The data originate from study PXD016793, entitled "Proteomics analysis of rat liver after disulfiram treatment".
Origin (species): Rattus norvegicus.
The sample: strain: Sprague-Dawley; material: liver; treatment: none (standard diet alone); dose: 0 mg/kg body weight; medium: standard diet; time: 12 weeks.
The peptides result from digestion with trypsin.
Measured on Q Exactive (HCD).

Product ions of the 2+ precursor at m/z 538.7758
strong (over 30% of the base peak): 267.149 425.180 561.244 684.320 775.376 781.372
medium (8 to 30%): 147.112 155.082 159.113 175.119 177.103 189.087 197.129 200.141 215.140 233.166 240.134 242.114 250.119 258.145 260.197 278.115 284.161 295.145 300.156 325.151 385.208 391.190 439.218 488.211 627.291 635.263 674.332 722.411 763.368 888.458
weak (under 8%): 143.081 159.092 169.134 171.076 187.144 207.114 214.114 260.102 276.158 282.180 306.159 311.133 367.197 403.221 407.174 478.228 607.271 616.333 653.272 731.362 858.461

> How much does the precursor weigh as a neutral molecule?
1075.537 Da, found by subtracting 1.00728 from the m/z and multiplying the difference by 2.

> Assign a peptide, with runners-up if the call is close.
#1 STITIPC[+57.0215]ER | 99%

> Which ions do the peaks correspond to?
171.076 b2-H2O, 175.119 y1, 189.087 b2, 284.161 b3-H2O, 385.208 b4-H2O, 403.221 b4, 561.244 y4, 674.332 y5, 775.376 y6, 888.458 y7

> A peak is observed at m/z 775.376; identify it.
m/z 775.376 = y6; the last 6 residues (TIPCER), charge 1+.

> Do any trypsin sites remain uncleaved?
No site was missed.